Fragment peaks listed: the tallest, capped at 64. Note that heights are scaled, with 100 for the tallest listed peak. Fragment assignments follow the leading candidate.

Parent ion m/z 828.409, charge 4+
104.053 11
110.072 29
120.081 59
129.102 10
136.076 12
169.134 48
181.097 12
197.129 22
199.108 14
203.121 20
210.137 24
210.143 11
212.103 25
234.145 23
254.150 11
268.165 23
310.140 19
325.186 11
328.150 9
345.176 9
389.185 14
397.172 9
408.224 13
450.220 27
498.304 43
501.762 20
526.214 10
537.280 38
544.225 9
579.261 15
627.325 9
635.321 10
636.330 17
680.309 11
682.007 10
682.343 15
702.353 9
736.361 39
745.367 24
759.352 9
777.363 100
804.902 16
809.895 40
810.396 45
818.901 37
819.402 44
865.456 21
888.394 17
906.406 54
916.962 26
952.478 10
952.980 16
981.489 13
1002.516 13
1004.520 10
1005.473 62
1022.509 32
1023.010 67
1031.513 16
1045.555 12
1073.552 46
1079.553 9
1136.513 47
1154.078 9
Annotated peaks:
  234.145 y2 +SK
  450.220 y4 +SE
  579.261 y5 +E
  680.309 y6 +T
  777.363 y7 +P
  389.185 y7²⁺
  906.406 y8 +E
  1005.473 y9 +V
  1136.513 y10 +M
  498.304 b4
  865.456 b7 +YGF
  1002.516 b8 +H
  501.762 b8²⁺
  1073.552 b9 +A
  537.280 b9²⁺
  636.330 b11²⁺ +PT
  745.367 b13²⁺ +MS
  818.901 b14²⁺ +F
  916.962 b16²⁺ +PV
  952.478 b17²⁺ +A
  635.321 b17³⁺
  1031.513 b19²⁺ +GT
  129.102 y1-H2O
  345.176 y3-H2O
  759.352 y7-H2O
  888.394 y8-H2O
  627.325 b11-H2O²⁺
  736.361 b13-H2O²⁺
  809.895 b14-H2O²⁺
  1022.509 b19-H2O²⁺
  1023.010 b19-NH3²⁺
  1079.553 b20-NH3²⁺
  1045.555 a9
  169.134 internal-PV-CO
  181.097 internal-PT-H2O
  197.129 internal-PV
  199.108 internal-PT
  268.165 internal-PVA
  310.140 internal-EPT-H2O
  325.186 internal-PVAG
  328.150 internal-EPT
  544.225 internal-PTESE
  104.053 imm(M)
  110.072 imm(H)
  120.081 imm(F)
  136.076 imm(Y)
  810.396 b14-H2O²⁺ 13C
  819.402 b14²⁺ 13C
  952.980 b17²⁺ 13C
Candidate: RLIDYGFHAPTMSFPVAGTLMVEPTESESK [very high]
Protein: Glycine dehydrogenase (decarboxylating) (gcvP, Q8XD33)

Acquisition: Material from Escherichia coli was analysed. Conditions of this sample: strain: K-12 BW25113; material: cell lysate (soluble high molecular weight proteome); treatment: crosslinked with disuccinimidyl suberate; extract: SEC fractions pooled, SCX and hSAX fractionation; fraction: SCX 18, hSAX 10. Protease: trypsin. These spectra were measured on Q Exactive.